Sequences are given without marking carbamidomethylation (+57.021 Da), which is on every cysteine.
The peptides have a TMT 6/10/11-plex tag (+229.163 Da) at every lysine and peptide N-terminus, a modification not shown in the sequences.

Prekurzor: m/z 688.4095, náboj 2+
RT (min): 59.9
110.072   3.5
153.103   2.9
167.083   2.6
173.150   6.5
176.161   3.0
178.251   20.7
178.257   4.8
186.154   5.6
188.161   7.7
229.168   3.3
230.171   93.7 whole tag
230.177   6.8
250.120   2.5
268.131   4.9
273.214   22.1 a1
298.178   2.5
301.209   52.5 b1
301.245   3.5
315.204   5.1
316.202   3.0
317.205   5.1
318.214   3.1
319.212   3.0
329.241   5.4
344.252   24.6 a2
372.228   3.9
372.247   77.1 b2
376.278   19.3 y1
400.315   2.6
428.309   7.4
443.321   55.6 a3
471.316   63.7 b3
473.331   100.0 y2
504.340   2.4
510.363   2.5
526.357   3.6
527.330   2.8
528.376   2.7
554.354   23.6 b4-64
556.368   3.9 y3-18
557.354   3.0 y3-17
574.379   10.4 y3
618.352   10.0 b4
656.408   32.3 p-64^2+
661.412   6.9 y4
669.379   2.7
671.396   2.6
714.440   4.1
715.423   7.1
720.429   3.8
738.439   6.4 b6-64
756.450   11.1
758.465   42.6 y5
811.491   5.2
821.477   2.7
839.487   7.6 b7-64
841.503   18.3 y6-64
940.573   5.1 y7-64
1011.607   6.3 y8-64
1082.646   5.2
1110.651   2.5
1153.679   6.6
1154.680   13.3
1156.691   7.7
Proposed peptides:
1. AAVM(ox)PSTPK [99%]
Chemical formula: C55[13C]8H108N12[15N]2O17S
Intensity explained: 77%
Backbone bonds with an ion: 8 of 8
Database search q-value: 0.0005
Source protein: B3/4 domain protein (Dhaf_2205, B8FSM8)
Observed mass: 1374.804 Da
Order not shown by the fragments: none

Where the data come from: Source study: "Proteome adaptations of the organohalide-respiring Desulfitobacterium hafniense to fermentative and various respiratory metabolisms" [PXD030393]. The sample derives from Desulfitobacterium hafniense DCB-2. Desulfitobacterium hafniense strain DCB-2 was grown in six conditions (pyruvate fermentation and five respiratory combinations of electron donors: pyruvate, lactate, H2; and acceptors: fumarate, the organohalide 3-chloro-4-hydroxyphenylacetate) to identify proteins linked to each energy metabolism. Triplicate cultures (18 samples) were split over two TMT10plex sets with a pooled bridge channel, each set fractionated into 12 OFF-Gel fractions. Experimental condition: strain: DCB-2; material: cells; extract: OFF-Gel peptide fraction; fraction: 12. Cleavage enzyme: trypsin. Measured on Orbitrap Fusion Lumos (HCD).